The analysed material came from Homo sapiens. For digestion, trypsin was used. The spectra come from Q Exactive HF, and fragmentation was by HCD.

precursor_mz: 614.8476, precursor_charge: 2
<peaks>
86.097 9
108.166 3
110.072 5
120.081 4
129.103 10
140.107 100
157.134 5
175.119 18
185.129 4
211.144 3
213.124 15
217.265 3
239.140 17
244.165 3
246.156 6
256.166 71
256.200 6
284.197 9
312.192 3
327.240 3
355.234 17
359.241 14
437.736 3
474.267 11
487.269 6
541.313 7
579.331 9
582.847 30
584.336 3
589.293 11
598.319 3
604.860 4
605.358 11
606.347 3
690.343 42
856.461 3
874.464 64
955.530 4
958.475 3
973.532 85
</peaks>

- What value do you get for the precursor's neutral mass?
  In daltons, 1227.681, from (m/z − 1.00728) × 2.

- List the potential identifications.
    AK[Propionyl]VK[Propionyl]TDDIAR (fairly high, 90%)

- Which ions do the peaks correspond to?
  973.532 y8, 256.166 b2, 874.464 y7, 690.343 y6, 175.119 y1, 239.140 b2-NH3, 355.234 b3, 359.241 y3, 474.267 y4, 589.293 y5, 86.097 immonium L/I, 579.331 y9 2+, 284.197 internal-K[Propionyl]V, 256.200 internal-K[Propionyl]V-CO, 487.269 y8 2+, 246.156 y2, 157.134 internal-IA-CO, 955.530 y8-H2O, 185.129 internal-IA, 312.192 b5-NH3 2+, 437.736 y7 2+, 856.461 y7-H2O, 327.240 a3

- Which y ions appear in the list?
  y1, y2, y3, y4, y5, y6, y7, y8 and y9.